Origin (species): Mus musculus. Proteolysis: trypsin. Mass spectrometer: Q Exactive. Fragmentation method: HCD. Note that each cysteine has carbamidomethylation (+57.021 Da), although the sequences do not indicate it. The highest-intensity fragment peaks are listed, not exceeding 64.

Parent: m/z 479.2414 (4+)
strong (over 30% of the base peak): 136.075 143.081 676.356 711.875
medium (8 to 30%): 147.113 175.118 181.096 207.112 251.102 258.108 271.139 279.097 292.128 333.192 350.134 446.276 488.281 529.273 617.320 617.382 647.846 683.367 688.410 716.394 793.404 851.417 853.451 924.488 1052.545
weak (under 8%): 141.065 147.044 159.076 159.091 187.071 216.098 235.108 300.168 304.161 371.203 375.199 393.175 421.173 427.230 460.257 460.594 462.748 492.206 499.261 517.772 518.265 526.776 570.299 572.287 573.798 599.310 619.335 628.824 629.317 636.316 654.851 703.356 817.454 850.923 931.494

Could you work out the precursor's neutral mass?
That works out to 1912.936 Da: (m/z − 1.00728) × 4.

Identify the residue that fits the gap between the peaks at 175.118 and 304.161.
The distance between the peaks is 129.043, which fits the residue mass of glutamate (E), 129.043.

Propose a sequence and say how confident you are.
AAADYAGK(gg)QAHVELAER
Confidence: 0.99
Lower-ranked matches: nothing close

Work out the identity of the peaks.
136.08 = imm Y, 676.36 = y(11)(2+), 711.88 = y(12)(2+), 143.08 = b(2), 251.10 = internal-DY-CO, 716.39 = y(6), 647.85 = y(10)(2+), 853.45 = y(7), 793.40 = y(13)(2+), 924.49 = y(8), 350.13 = internal-ADY, 617.32 = y(5), 258.11 = internal-AAD, 175.12 = y(1), 292.13 = internal-YAG, 1052.55 = y(9), 279.10 = internal-DY, 488.28 = y(4), 529.27 = y(13)(3+), 207.11 = internal-YA-CO, 375.20 = y(3), 850.92 = y(14)(2+), 518.27 = y(9)-NH3(2+), 159.08 = internal-AD-CO, 371.20 = internal-K(gg)Q, 235.11 = internal-YA, 187.07 = internal-AD, 427.23 = y(7)(2+), 300.17 = internal-GK(gg), 517.77 = y(9)-H2O(2+), 421.17 = internal-AADY, 462.75 = y(8)(2+), 526.78 = y(9)(2+), 499.26 = internal-AGK(gg)Q, 703.36 = y(12)-NH3(2+), 599.31 = y(5)-H2O, 492.21 = b(5), 304.16 = y(2)

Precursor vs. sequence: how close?
From the calculated m/z, 479.2421, an error of -1.4 ppm follows.

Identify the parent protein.
DNA polymerase delta catalytic subunit (Pold1, P52431), residues 888 to 904.

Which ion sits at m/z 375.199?
The peak at m/z 375.199 is the ion y(3), which here means the last 3 residues (AER), charge 1+.